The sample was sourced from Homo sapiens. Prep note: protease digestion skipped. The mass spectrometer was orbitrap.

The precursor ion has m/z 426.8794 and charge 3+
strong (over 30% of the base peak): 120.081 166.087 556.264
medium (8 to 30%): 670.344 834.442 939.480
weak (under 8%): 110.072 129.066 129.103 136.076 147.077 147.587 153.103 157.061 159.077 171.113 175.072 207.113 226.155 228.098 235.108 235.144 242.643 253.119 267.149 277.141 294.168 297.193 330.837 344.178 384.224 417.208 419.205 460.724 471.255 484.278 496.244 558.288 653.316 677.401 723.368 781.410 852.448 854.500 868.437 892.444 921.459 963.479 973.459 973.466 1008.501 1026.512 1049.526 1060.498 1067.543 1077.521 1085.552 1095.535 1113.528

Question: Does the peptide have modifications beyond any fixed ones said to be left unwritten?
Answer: Modifications to report: none.

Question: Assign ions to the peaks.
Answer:
110.072: immonium H
120.081: immonium F
147.077: int SS-CO
147.587: b2++
157.061: int SS-H2O
159.077: int AS
166.087: y1+
175.072: int SS
226.155: int PK
235.108: y2-H2O+
253.119: y2+
277.141: b2-NH3+
294.168: b2+
297.193: int PKA
384.224: int PKAS
419.205: int RFD
471.255: int PKASS
556.264: b4+
558.288: int PKASSS
653.316: b5+
723.368: y7+
781.410: b6+
834.442: b7-H2O+
852.448: b7+
939.480: b8+
1008.501: b9-H2O+
1026.512: b9+
1095.535: b10-H2O+

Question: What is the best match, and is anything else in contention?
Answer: HRFDPKASSSF (almost certain)

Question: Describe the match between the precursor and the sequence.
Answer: Error in ppm: +0.8 (calculated m/z 426.8790).